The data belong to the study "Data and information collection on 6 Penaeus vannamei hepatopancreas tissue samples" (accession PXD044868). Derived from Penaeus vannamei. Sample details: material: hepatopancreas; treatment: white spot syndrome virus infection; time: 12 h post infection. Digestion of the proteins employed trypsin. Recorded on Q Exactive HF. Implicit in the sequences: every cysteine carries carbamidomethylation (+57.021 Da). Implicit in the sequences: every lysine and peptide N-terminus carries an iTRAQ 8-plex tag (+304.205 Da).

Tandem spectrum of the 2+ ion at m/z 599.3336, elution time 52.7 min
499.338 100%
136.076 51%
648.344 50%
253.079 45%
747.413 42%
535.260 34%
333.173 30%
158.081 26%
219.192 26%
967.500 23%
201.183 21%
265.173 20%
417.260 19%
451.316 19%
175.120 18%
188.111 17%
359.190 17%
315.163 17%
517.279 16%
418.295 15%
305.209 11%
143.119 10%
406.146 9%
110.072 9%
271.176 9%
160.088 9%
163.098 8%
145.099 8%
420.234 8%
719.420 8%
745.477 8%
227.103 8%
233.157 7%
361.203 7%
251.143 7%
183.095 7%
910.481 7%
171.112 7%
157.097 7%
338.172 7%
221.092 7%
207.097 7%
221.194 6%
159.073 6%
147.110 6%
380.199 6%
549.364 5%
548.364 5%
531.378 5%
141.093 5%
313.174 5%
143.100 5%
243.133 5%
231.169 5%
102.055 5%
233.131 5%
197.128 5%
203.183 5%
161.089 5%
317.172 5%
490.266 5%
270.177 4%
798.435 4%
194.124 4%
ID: DDLVYGIV
ID confidence: 99%
PTMs: only the fixed ones; Error: -5.8 ppm; Intensity explained: 27%; Bonds covered: 6 of 7; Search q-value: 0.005; Source protein: Putative alpha-L-fucosidase (C7M84_020018, A0A3R7LT31); Location: 375-382; Measured neutral mass: 1196.653 Da; Order taken from the database: I7-V8
Peak labels:
immonium Y	136.076
b(3)	648.344
b(4)	747.413
b(2)	535.260
b(6)	967.500
cleaved tag	305.209
b(1)	420.234
a(4)	719.420
b(5)	910.481
y(2)	231.169
y(3)-H2O	270.177